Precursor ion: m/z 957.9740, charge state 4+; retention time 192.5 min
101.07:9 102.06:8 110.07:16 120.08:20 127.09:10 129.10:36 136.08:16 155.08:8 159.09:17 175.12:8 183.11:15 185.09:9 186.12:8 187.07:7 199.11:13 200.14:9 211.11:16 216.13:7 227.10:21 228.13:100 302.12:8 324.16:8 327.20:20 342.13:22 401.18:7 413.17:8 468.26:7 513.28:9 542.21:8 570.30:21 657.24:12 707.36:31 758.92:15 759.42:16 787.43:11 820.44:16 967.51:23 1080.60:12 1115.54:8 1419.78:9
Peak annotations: y6 570.30, y7 +H 707.36, y8 +I 820.44, y9 +F 967.51, y10 +L 1080.60, y13 +PEL 1419.78, y14²⁺ +P 758.92, y15²⁺ +G 787.43, y21²⁺ 1115.54, b2 +LN 228.13, b3 +V 327.20, b4 +W 513.28, y1-H2O 129.10, b2-NH3 211.11, a2 200.14, internal GP-CO 127.09, internal GP 155.08, internal SP 185.09, internal GE 187.07, internal PE-CO 199.11, internal SK 216.13, internal PE 227.10, internal WD 302.12, internal PPE 324.16, internal PED 342.13, internal VWD 401.18, internal PEDA 413.17, internal PEDAE 542.21, internal PEDAED 657.24, immonium Q 101.07, immonium E 102.06, immonium H 110.07, immonium F 120.08, immonium W 159.09, y14²⁺+i 759.42
First choice: LNVWDLSKIGEEQSPEDAEDGPPELLFIHGGHTAK (prob. 90%)
PTMs: none; Monoisotopic mass: 3827.8642 Da; Protein match: Histone-binding protein RBBP4 (RBBP4, Q09028); Position in protein: 342-376; Taxon: Homo sapiens; Observed mass: 3827.867 Da; Residues whose order the peaks leave open: L1-N2, D5-S14, P15-D20, P23-L25, G30-K35

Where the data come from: The biological material was derived from Homo sapiens. Experimental condition: material: peripheral blood mononuclear cells; treatment: inflammatory stimulation; extract: nuclear proteins; method: Q Exactive LC-MS/MS. For digestion, trypsin was used. Fragmented using HCD.